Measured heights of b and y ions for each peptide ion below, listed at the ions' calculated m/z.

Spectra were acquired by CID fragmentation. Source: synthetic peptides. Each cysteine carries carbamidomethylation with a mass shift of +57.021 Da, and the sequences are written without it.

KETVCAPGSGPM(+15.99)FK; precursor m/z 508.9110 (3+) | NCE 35
147.113=1% <y1>
180.100=1% <b3^2>
221.112=1% <y3^2>
229.634=1% <b4^2>
258.145=1% <b2>
269.638=1% <y4^2>
294.181=1% <y2>
298.149=1% <y5^2>
309.649=7% <b5^2>
341.665=2% <y6^2>
345.168=17% <b6^2>
359.193=1% <b3>
370.176=1% <y7^2>
393.694=5% <b7^2>
418.702=100% <y8^2>
422.205=4% <b8^2>
441.217=1% <y3>
454.221=6% <y9^2>
458.261=4% <b4>
465.721=9% <b9^2>
494.232=5% <b10^2>
534.236=2% <y10^2>
538.269=6% <y4>
542.758=1% <b11^2>
583.770=1% <y11^2>
595.291=7% <y5>
616.276=2% <b12^2>
618.292=9% <b5>
634.294=1% <y12^2>
682.323=5% <y6>
689.329=58% <b6>
698.815=1% <y13^2>
739.344=5% <y7>
786.381=1% <b7>
836.397=18% <y8>
843.403=1% <b8>
907.434=1% <y9>
930.435=1% <b9>
987.456=1% <b10>
1067.465=1% <y10>
1084.509=1% <b11>

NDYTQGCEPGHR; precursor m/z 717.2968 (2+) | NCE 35
230.077=5% <b2>
312.178=2% <y2>
369.199=2% <y3>
393.140=27% <b3>
406.677=1% <y7^2>
466.252=100% <y4>
470.706=3% <y8^2>
494.188=12% <b4>
521.230=10% <y9^2>
595.295=20% <y5>
602.762=71% <y10^2>
622.247=5% <b5>
630.241=1% <b11^2>
660.275=10% <y11^2>
679.268=5% <b6>
755.325=14% <y6>
812.347=72% <y7>
839.299=4% <b7>
940.405=38% <y8>
968.341=20% <b8>
1041.453=38% <y9>
1065.394=1% <b9>
1122.416=1% <b10>
1204.516=4% <y10>
1259.475=9% <b11>
1319.543=1% <y11>

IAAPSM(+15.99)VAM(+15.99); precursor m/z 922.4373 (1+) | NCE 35
256.166=1% <b3>
336.159=1% <y3>
353.218=1% <b4>
440.250=1% <b5>
483.194=3% <y4>
570.226=2% <y5>
587.286=5% <b6>
667.279=100% <y6>
686.354=28% <b7>
738.316=53% <y7>
757.391=28% <b8>
809.353=2% <y8>

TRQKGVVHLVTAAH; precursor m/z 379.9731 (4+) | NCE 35
114.061=1% <y2^2>
156.077=16% <y1>
191.115=1% <b5^3>
200.103=1% <y4^2>
224.138=1% <b6^3>
227.114=5% <y2>
249.637=6% <y5^2>
250.142=1% <y7^3>
257.658=7% <b4^2>
258.156=7% <b2>
283.164=1% <y8^3>
286.169=1% <b5^2>
298.151=5% <y3>
302.847=10% <b8^3>
306.179=4% <y6^2>
335.194=2% <y10^3>
340.542=15% <b9^3>
373.565=6% <b10^3>
374.709=2% <y7^2>
385.238=2% <b7^2>
386.215=2% <b3>
399.199=47% <y4>
407.247=5% <b11^3>
424.243=11% <y8^2>
430.926=4% <b12^3>
453.767=100% <b8^2>
454.605=38% <b13^3>
472.613=1% <y13^3>
473.777=3% <y9^2>
498.267=23% <y5>
502.288=19% <y10^2>
510.309=41% <b9^2>
514.310=5% <b4>
559.843=3% <b10^2>
566.335=1% <y11^2>
571.331=1% <b5>
610.367=3% <b11^2>
611.351=4% <y6>
630.365=1% <y12^2>
645.886=15% <b12^2>
670.399=1% <b6>
708.415=1% <y13^2>
748.410=1% <y7>
769.468=1% <b7>
847.478=1% <y8>

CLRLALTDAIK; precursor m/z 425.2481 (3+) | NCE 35
147.113=10% <y1>
166.121=1% <y3^2>
215.615=6% <b3^2>
223.634=2% <y4^2>
260.197=4% <y2>
272.157=10% <b4^2>
274.122=21% <b2>
274.158=21% <y5^2>
307.676=57% <b5^2>
331.234=50% <y3>
364.218=38% <b6^2>
366.219=4% <y7^2>
414.742=22% <b7^2>
430.223=9% <b3>
446.261=40% <y4>
472.255=17% <b8^2>
500.811=40% <y9^2>
507.774=13% <b9^2>
543.307=15% <b4>
547.309=100% <y5>
557.353=13% <y10^2>
564.316=5% <b10^2>
614.344=57% <b5>
660.393=46% <y6>
727.428=17% <b6>
731.430=5% <y7>
828.476=1% <b7>
844.514=1% <y8>
943.503=1% <b8>
1000.615=1% <y9>
1014.540=3% <b9>

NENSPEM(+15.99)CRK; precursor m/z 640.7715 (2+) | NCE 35
244.093=45% <b2>
303.214=2% <y2>
358.136=4% <b3>
370.165=2% <y5^2>
418.691=10% <y6^2>
445.168=14% <b4>
462.207=8% <y7^2>
463.245=8% <y3>
519.229=45% <y8^2>
542.221=7% <b5>
583.750=20% <y9^2>
610.280=32% <y4>
671.263=6% <b6>
739.323=2% <y5>
818.299=6% <b7>
836.375=47% <y6>
923.407=16% <y7>
978.329=1% <b8>
1037.450=100% <y8>
1134.430=11% <b9>
1166.493=1% <y9>